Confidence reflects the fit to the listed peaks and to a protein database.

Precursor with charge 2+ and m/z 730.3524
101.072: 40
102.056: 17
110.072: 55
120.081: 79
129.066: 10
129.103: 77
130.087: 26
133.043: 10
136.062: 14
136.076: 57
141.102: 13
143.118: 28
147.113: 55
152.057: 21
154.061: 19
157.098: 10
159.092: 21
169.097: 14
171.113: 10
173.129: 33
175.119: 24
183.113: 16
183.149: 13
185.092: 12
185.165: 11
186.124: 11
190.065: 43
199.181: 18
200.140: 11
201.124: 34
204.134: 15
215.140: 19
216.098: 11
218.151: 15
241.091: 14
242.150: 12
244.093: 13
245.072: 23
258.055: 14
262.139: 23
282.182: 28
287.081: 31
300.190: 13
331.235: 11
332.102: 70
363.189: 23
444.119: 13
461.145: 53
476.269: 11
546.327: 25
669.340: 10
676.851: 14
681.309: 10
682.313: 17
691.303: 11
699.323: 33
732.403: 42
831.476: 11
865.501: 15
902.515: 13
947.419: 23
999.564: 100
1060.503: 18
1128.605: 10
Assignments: Q immonium (101.072), E immonium (102.056), y1-H2O (129.103), y1-NH3 (130.087), C(cam) immonium (133.043), y1 (147.113), W immonium (159.092), a1 (190.065), y2-H2O (200.140), y2-NH3 (201.124), y2 (218.151), y3 (331.235), b2 (332.102), b3-NH3 (444.119), b3 (461.145), y5 (546.327), PAVWSQ internal (669.340), y6 (732.403), y7 (831.476), y8 (902.515), y9 (999.564), y10 (1128.605)
Interpretation: (cam)-C(cam)NEPAVWSQLAK
Estimated probability: 75%
Lower-ranked matches: none close
Precursor neutral mass: 1458.690 Da

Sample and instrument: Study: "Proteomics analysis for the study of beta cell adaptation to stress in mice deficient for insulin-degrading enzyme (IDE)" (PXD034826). The material is from Mus musculus. Recorded for this sample: strain: NOD; material: pancreatic islets. Enzyme used for proteolysis: trypsin. Instrument | timsTOF. Charge deconvolution was applied to those fragments whose charge was readable.